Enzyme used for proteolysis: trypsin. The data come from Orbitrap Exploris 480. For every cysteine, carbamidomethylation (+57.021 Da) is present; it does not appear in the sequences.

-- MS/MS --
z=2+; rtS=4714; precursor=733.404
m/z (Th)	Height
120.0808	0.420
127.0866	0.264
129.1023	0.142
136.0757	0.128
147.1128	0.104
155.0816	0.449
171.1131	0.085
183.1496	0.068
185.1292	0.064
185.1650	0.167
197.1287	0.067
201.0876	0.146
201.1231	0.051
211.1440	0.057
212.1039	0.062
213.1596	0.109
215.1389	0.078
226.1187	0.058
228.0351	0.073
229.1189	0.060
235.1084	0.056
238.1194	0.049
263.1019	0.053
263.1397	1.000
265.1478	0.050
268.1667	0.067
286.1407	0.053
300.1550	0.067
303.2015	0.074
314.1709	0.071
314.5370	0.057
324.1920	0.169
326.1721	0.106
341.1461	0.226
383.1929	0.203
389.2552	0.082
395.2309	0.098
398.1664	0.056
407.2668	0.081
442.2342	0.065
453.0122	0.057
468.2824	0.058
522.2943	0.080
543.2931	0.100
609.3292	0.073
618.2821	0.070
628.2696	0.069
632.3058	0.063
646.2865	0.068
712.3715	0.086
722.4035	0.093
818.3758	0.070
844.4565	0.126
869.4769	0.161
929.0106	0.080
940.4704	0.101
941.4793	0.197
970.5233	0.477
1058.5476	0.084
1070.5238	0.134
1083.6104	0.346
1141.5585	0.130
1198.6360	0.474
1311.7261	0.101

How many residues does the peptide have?
Residues: 13.

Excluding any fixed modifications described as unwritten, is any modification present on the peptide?
Nope.

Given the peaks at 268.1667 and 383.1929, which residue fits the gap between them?
The spacing comes out at 115.0262. That corresponds to aspartate (D), residue mass 115.0269.

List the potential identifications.
1. GPIDLTFLSDFIK (0.99)

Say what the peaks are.
y1 147.11
y3 407.27
y4 522.29
y5 609.33
y6 722.40
y7 869.48
y8 970.52
y9 1083.61
y10 1198.64
y11 1311.73
b2 155.08
b3 268.17
b4 383.19
y1-H2O 129.10
y3-H2O 389.26
a2 127.09
int PID 326.17
Imm-F 120.08

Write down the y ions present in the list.
y1, y3, y4, y5, y6, y7, y8, y9, y10 and y11.